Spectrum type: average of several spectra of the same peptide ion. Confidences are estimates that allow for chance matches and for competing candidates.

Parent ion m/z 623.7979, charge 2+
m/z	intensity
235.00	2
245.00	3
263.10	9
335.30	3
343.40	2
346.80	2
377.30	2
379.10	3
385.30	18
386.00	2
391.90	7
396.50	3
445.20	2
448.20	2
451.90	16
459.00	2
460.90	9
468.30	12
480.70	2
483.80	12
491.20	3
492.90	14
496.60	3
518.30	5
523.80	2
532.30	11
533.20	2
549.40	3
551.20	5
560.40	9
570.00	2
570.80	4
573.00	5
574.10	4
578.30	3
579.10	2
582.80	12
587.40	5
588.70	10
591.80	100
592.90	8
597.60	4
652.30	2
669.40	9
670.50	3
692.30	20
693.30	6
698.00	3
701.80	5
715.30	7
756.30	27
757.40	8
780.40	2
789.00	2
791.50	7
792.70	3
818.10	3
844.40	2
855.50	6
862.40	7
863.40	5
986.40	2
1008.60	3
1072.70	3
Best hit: FDEVSHM[+15.9949]PLR
Reliability: 99%
Could also be: nothing close
Formula: C54H83N15O17S; Bond coverage: 6 of 9
Identified fragments: 385.30 -> y3; 532.30 -> y4; 669.40 -> y5; 335.30 -> y5 2+; 756.30 -> y6; 855.50 -> y7; 492.90 -> y8 2+; 263.10 -> b2; 491.20 -> b4; 578.30 -> b5; 715.30 -> b6; 862.40 -> b7; 483.80 -> y8-H2O 2+; 245.00 -> b2-H2O; 844.40 -> b7-H2O; 533.20 -> y4 M+1; 670.50 -> y5 M+1; 757.40 -> y6 M+1

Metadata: Organism of origin: Schizosaccharomyces pombe. The spectra were recorded with CID fragmentation. Low-resolution MS/MS; allow 0.5 m/z on fragment masses.